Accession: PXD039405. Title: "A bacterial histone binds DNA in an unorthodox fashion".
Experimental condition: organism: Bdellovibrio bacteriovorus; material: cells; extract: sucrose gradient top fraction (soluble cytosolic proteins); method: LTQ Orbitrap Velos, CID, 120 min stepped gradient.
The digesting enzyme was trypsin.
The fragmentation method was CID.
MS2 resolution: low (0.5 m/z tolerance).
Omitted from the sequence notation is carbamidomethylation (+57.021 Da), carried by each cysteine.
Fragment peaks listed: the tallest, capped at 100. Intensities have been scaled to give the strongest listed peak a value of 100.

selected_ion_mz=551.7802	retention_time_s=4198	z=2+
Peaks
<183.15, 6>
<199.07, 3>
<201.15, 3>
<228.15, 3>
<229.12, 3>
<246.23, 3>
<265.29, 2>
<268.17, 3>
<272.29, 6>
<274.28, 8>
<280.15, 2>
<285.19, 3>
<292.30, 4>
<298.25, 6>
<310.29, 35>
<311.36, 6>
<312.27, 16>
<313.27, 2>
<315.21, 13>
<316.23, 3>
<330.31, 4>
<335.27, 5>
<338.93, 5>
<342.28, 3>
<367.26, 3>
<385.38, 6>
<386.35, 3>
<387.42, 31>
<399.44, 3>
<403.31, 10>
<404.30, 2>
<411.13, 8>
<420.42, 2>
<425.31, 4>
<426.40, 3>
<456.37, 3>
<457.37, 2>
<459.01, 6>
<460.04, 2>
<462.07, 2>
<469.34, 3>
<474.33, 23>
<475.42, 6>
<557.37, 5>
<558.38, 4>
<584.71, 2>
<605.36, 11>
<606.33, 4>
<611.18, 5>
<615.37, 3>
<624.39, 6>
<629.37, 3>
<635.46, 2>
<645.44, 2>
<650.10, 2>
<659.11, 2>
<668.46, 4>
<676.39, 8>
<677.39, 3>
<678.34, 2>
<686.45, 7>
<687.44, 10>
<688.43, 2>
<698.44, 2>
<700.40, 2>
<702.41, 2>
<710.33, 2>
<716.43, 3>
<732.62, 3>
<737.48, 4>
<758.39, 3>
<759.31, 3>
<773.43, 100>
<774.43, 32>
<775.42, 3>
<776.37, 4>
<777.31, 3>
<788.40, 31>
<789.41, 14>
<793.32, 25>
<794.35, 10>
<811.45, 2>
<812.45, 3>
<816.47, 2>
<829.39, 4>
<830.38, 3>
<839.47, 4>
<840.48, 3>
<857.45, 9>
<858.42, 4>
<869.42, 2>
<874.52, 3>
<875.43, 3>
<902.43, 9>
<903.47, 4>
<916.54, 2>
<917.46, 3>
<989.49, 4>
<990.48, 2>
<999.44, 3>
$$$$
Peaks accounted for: 274.28 [y2 +VR], 403.31 [y3 +E], 474.33 [y4 +A], 605.36 [y5 +M], 676.39 [y6 +A], 773.43 [y7 +P], 387.42 [y7++], 902.43 [y8 +E], 989.49 [y9 +S], 201.15 [b2 +LS], 330.31 [b3 +E], 629.37 [b6 +PAM], 700.40 [b7 +A], 829.39 [b8 +E], 183.15 [b2-H2O], 312.27 [b3-H2O], 811.45 [b8-H2O], 404.30 [y3 iso1], 475.42 [y4 iso1], 606.33 [y5 iso1], 677.39 [y6 iso1], 774.43 [y7 iso1], 830.38 [b8 iso1], 903.47 [y8 iso1], 990.48 [y9 iso1]
Rank 1: LSEPAMAEVR
Confidence: 0.99
Precursor error: -2.7 ppm; Intensity explained: 44%; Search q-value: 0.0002; From protein: Putative oligopeptide transport system ATP-binding protein (appD, Q6ML33); Protein positions: 81-90; Taxon: Bdellovibrio bacteriovorus